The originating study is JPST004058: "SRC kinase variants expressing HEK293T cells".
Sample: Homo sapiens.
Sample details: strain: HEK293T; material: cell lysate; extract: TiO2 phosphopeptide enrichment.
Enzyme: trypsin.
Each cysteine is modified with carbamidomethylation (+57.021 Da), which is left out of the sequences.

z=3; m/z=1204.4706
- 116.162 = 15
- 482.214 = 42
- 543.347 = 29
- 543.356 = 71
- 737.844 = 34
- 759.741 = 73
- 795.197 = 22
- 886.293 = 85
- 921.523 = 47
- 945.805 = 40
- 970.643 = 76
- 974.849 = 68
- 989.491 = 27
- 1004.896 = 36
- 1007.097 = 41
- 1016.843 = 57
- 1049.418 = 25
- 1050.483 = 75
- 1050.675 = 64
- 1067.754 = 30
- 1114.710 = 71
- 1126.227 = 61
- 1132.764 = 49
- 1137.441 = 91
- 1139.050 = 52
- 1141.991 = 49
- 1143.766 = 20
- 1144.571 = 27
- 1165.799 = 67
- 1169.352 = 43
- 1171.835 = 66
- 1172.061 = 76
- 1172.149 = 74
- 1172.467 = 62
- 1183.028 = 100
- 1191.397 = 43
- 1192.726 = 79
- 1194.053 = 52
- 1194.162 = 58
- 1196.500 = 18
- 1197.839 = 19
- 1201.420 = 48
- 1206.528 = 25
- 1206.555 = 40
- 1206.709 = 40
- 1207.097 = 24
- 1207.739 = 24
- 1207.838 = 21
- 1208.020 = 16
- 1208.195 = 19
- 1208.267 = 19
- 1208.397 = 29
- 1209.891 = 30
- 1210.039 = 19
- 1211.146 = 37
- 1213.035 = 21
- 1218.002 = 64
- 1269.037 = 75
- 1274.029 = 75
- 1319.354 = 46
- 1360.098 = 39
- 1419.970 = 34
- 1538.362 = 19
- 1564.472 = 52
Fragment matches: none made
Best candidate: not identified
Neutral mass: 3610.390 Da